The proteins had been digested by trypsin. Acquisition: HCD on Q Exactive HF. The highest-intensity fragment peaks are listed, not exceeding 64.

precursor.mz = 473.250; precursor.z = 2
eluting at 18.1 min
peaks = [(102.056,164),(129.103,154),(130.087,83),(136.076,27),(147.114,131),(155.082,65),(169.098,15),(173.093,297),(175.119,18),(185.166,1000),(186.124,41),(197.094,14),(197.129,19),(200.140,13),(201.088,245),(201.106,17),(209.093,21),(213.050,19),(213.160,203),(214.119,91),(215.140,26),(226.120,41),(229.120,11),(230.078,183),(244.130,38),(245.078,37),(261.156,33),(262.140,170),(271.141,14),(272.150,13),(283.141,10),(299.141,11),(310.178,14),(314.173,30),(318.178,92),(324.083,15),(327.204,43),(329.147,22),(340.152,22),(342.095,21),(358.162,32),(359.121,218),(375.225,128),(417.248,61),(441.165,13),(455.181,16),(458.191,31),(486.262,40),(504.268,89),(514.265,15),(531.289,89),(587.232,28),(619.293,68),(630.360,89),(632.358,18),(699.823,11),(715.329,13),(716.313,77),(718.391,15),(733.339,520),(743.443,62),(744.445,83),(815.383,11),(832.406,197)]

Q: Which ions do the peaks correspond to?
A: {"102.06": "immonium E", "129.10": "y1-H2O", "130.09": "y1-NH3", "147.11": "y1", "185.17": "a2", "186.12": "VN-CO internal", "213.16": "b2", "214.12": "VN internal", "229.12": "LD internal", "230.08": "ND internal", "244.13": "y2-H2O", "245.08": "DE internal", "262.14": "y2", "310.18": "b3-NH3", "327.20": "b3", "329.15": "VND internal", "340.15": "DEL-H2O internal", "358.16": "DEL internal", "359.12": "NDE internal", "375.23": "y3", "458.19": "VNDE internal", "486.26": "y4-H2O", "504.27": "y4", "619.29": "y5", "715.33": "y6-H2O", "716.31": "y6-NH3", "733.34": "y6", "815.38": "y7-NH3", "832.41": "y7"}

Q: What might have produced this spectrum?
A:
1. LVNDELDK, high, 99%
Further peaks fit a co-eluting peptide: AEIVNVGNK, 2+, precursor 472.26. Ions: b2 201.09, y2 261.16, b3 314.17, y3 318.18, y4 417.25, y5 531.29, y6 630.36, y7 743.44